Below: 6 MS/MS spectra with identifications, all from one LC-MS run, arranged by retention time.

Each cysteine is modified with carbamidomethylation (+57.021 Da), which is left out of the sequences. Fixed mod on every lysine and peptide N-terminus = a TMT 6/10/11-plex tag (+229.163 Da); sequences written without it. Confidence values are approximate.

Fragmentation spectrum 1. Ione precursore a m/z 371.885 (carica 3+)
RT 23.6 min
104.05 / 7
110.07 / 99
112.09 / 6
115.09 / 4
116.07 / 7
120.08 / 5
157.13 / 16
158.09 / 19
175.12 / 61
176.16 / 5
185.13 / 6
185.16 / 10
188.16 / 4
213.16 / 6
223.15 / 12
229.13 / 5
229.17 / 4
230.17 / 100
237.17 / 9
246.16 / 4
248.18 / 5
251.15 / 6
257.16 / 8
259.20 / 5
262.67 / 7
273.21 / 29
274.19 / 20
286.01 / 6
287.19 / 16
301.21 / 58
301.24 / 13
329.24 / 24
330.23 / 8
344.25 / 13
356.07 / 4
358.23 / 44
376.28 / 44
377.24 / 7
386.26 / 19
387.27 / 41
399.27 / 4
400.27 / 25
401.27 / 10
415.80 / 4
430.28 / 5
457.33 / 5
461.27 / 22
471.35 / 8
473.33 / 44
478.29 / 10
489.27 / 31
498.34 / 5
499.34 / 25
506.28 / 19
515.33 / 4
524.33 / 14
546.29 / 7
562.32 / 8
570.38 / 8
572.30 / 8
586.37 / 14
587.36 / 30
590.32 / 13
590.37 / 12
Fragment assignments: 175.12 (y1 +R); 274.19 (y2 +V); 387.27 (y3 +I); 524.33 (y4 +H); 262.67 (y4²⁺); 301.21 (b1 +A); 358.23 (b2 +G); 489.27 (b3 +M); 590.32 (b4 +T); 158.09 (y1-NH3); 257.16 (y2-NH3); 572.30 (b4-H2O); 273.21 (a1); 330.23 (a2); 461.27 (a3); 562.32 (a4); 185.16 (int IV-CO); 213.16 (int IV); 223.15 (int HI-CO); 251.15 (int HI); 104.05 (Imm-M); 110.07 (Imm-H); 112.09 (Imm-R-NH3); 230.17 (tag ion)
Suggested sequence: AGMTHIVR
Est. probability: 99%
Competing matches: none close
Modified residues: only the fixed ones
Theoretical neutral mass: 1112.6327 Da
Cleavages seen: 7 of 7
Neutral mass: 1112.633 Da

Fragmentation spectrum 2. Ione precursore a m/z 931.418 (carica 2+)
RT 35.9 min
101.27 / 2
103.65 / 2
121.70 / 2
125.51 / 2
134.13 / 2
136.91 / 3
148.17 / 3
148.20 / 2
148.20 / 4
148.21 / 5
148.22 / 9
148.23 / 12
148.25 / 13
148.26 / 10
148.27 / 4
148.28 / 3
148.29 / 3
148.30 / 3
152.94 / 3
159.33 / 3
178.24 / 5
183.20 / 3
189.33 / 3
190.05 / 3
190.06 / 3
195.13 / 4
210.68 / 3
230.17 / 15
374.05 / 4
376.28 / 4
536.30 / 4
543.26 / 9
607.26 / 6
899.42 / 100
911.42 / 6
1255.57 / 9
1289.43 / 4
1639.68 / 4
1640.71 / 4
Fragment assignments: 376.28 (y1 +K); 536.30 (y2 +C); 911.42 (y5 +SCQ); 1255.57 (y8 +GTW); 607.26 (b3 +M[Oxidation]DD); 543.26 (b3-CH4SO); 899.42 (parent-CH4SO²⁺); 230.17 (tag ion)
Suggested sequence: M[Oxidation]DDGTWSCQCK
Est. probability: 90%
Competing matches: none close
Modified residues: oxidation on M1
Theoretical neutral mass: 1860.8210 Da
Cleavages seen: 4 of 10
Neutral mass: 1860.821 Da

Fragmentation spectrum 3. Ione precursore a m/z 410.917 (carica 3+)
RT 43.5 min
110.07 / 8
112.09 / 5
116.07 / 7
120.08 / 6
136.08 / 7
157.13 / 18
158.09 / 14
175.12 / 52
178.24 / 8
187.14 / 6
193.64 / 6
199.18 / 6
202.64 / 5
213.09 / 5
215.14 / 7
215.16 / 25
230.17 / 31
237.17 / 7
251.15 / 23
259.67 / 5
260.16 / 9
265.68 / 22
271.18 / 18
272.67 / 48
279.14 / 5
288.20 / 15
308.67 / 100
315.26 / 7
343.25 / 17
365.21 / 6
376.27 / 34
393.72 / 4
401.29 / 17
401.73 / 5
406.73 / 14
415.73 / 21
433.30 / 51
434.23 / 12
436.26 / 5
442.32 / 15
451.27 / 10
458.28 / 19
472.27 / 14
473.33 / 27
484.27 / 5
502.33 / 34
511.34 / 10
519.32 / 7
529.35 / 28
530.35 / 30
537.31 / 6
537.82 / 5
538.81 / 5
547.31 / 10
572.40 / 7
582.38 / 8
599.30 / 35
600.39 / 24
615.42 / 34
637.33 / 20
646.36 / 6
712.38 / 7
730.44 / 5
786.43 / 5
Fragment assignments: 175.12 (y1 +R); 288.20 (y2 +L); 401.29 (y3 +L); 502.33 (y4 +T); 615.42 (y5 +L); 730.44 (y6 +D); 193.64 (b1²⁺ +R); 251.15 (b2²⁺ +D); 308.67 (b3²⁺ +D); 365.21 (b4²⁺ +L); 415.73 (b5²⁺ +T); 472.27 (b6²⁺ +L); 158.09 (y1-NH3); 271.18 (y2-NH3); 484.27 (b2-NH3); 599.30 (b3-NH3); 712.38 (b4-NH3); 406.73 (b5-H2O²⁺); 187.14 (int LT-CO); 215.14 (int LT); 112.09 (Imm-R-NH3); 230.17 (tag ion)
Suggested sequence: RDDLTLLR
Est. probability: 99%
Competing matches: none close
Modified residues: only the fixed ones
Theoretical neutral mass: 1229.7295 Da
Cleavages seen: 7 of 7
Neutral mass: 1229.729 Da

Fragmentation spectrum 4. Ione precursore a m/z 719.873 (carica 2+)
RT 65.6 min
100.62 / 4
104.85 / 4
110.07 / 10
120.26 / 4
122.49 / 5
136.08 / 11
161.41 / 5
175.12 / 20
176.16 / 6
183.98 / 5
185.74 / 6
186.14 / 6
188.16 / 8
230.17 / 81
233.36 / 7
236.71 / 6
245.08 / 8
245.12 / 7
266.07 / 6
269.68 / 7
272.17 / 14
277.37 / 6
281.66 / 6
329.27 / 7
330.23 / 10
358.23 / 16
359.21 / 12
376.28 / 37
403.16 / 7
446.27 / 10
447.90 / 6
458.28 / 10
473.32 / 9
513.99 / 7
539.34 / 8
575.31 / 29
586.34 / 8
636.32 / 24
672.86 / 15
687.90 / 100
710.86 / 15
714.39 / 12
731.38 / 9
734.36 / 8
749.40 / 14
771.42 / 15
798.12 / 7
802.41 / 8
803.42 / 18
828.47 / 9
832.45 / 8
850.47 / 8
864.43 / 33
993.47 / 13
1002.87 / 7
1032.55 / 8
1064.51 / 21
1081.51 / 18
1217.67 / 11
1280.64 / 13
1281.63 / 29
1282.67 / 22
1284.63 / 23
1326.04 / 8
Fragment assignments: 175.12 (y1 +R); 446.27 (y4 +AIS); 575.31 (y5 +E); 803.42 (y7 +ID); 1081.51 (y9 +YD); 358.23 (b1 +Q); 636.32 (b3 +YD); 749.40 (b4 +I); 864.43 (b5 +D); 993.47 (b6 +E); 1064.51 (b7 +A); 245.12 (y2-NH3); 330.23 (a1); 710.86 (parent-H2O²⁺); 136.08 (Imm-Y); 230.17 (tag ion)
Suggested sequence: QYDIDEAISR
Est. probability: 99%
Competing matches: none close
Modified residues: only the fixed ones
Theoretical neutral mass: 1437.7303 Da
Cleavages seen: 7 of 9
Neutral mass: 1437.731 Da

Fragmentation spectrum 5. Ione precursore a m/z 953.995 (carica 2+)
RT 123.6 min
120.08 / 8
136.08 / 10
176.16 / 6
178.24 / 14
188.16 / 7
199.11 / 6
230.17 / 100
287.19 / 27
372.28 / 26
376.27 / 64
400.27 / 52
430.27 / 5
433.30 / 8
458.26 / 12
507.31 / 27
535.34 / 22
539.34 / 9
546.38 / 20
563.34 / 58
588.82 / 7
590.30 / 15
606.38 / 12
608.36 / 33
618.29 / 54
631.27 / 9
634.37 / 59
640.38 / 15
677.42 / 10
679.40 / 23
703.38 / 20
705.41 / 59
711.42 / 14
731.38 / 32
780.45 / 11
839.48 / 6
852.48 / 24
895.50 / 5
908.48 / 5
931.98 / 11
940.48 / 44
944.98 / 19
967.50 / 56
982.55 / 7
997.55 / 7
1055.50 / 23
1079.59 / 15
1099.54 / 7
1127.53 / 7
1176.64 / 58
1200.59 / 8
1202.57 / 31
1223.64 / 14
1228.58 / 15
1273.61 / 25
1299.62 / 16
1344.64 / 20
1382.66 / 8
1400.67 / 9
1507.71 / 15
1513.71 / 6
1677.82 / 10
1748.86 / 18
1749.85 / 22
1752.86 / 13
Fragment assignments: 376.27 (y1 +K); 507.31 (y2 +M); 608.36 (y3 +T); 679.40 (y4 +A); 780.45 (y5 +T); 940.48 (y6 +C); 1055.50 (y7 +D); 1202.57 (y8 +F); 1273.61 (y9 +A); 1344.64 (y10 +A); 1507.71 (y11 +Y); 287.19 (b1 +G); 400.27 (b2 +L); 563.34 (b3 +Y); 634.37 (b4 +A); 705.41 (b5 +A); 852.48 (b6 +F); 967.50 (b7 +D); 1127.53 (b8 +C); 1228.58 (b9 +T); 1299.62 (b10 +A); 1400.67 (b11 +T); 1382.66 (b11-H2O); 1513.71 (b12-H2O); 372.28 (a2); 535.34 (a3); 606.38 (a4); 677.42 (a5); 1099.54 (a8); 1200.59 (a9); 944.98 (parent-H2O²⁺); 120.08 (Imm-F); 136.08 (Imm-Y); 230.17 (tag ion)
Suggested sequence: GLYAAFDCTATMK
Est. probability: 99%
Competing matches: none close
Modified residues: only the fixed ones
Theoretical neutral mass: 1905.9734 Da
Cleavages seen: 12 of 12
Neutral mass: 1905.975 Da

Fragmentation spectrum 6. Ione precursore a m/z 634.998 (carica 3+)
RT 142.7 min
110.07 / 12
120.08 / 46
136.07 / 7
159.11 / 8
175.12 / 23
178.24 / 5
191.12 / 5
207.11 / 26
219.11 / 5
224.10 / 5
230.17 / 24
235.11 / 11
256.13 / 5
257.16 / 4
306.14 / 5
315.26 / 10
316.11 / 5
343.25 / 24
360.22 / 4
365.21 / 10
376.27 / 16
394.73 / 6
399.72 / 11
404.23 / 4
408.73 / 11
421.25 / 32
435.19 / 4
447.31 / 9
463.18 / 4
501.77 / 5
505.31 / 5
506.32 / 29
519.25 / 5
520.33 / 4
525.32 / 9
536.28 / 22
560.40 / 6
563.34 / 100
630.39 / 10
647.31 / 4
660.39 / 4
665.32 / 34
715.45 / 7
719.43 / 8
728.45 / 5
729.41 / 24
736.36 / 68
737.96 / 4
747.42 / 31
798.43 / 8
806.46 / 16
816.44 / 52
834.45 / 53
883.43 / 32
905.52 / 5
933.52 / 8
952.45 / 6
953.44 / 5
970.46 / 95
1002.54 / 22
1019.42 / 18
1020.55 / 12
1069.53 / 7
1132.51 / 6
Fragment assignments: 175.12 (y1 +R); 421.25 (y3 +FV); 536.28 (y4 +D); 665.32 (y5 +E); 736.36 (y6 +A); 883.43 (y7 +F); 970.46 (y8 +S); 1069.53 (y9 +V); 343.25 (b1 +L); 506.32 (b2 +Y); 563.34 (b3 +G); 660.39 (b4 +P); 747.42 (b5 +S); 834.45 (b6 +S); 933.52 (b7 +V); 1020.55 (b8 +S); 257.16 (y2-NH3); 404.23 (y3-NH3); 519.25 (y4-NH3); 647.31 (y5-H2O); 952.45 (y8-H2O); 953.44 (y8-NH3); 729.41 (b5-H2O); 816.44 (b6-H2O); 1002.54 (b8-H2O); 315.26 (a1); 719.43 (a5); 806.46 (a6); 905.52 (a7); 191.12 (int FA-CO); 207.11 (int SF-CO); 219.11 (int FA); 235.11 (int SF); 306.14 (int SFA); 316.11 (int AED); 435.19 (int SFAE); 463.18 (int FAED); 120.08 (Imm-F); 136.07 (Imm-Y); 230.17 (tag ion)
Suggested sequence: LYGPSSVSFAEDFVR
Est. probability: 99%
Competing matches: none close
Modified residues: only the fixed ones
Theoretical neutral mass: 1901.9726 Da
Cleavages seen: 13 of 14
Neutral mass: 1901.972 Da

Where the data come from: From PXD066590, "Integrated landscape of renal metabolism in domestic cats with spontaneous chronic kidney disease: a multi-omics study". The sample derives from Felis catus. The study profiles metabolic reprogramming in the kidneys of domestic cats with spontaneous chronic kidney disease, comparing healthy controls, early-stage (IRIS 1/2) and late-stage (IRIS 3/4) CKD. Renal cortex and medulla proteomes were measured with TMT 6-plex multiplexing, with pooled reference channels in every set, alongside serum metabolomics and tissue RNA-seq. Recorded for this sample: material: kidney cortex. Enzyme used for proteolysis: trypsin. MS used: Orbitrap Fusion Lumos.